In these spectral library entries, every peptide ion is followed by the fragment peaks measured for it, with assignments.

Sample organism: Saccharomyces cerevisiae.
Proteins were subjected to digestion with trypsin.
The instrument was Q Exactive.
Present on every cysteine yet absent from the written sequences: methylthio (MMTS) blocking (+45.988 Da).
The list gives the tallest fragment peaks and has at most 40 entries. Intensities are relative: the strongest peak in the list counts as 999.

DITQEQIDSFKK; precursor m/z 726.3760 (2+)
101.071 89 immonium Q
119.081 219
120.080 103 immonium F
123.317 65
129.102 999 y1-H2O
130.086 120 y1-NH3
147.112 225 y1
175.118 116
187.143 67
188.103 92
197.164 64
201.122 973 a2
210.060 66
216.097 79
229.117 400 b2
230.112 245 int(TQ)
248.160 84
330.164 127 b3
422.274 83 y3
492.279 255 y4-NH3
509.306 261 y4
539.679 78
612.306 97 y10++
624.331 223 y5
737.410 133 y6
865.471 262 y7
978.401 112
994.519 438 y8
1097.432 83
1122.547 79
1223.608 286 y10
Confidence: 99%

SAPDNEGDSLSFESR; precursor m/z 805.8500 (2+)
129.155 60
131.081 253 a2
159.076 118 b2
185.091 92 int(PD-CO)
213.086 390 int(PD)
262.150 510 y2
327.128 406 int(PDN)
391.194 101 y3
410.168 65
456.170 296 int(PDNE)
538.260 216 y4
625.293 482 y5
628.218 199 int(PDNEGD)
690.350 98
718.308 81
726.816 353 y13++
738.376 257 y6
825.407 588 y7
940.428 126 y8
997.456 999 y9
1126.496 309 y10
1240.538 526 y11
1242.526 75
1338.563 75
1355.561 329 y12
1356.583 80
1452.646 192
Confidence: 99%

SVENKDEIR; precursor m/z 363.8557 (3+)
84.045 46 immonium E-H2O
84.081 193 immonium K-NH3
86.097 72 immonium L/I
87.056 133 immonium N
88.040 59 immonium D
102.055 55 immonium E
110.071 21
114.091 99
129.102 155
130.086 44
136.076 54
147.112 49
158.092 32 y1-NH3
159.112 999 a2
175.119 102 y1
187.107 122 b2
200.139 34
226.118 47
251.046 43
254.150 34
262.150 264
288.202 161 y2
329.482 62
330.687 45 y5++
337.147 27
338.815 46
417.245 100 y3
424.683 38
434.713 50
435.693 45
443.224 172 y7-H2O++
444.208 52
452.230 20 y7++
469.203 19
479.724 33
481.704 19
488.732 36
532.271 183 y4
540.240 206
660.364 53 y5
Confidence: 99%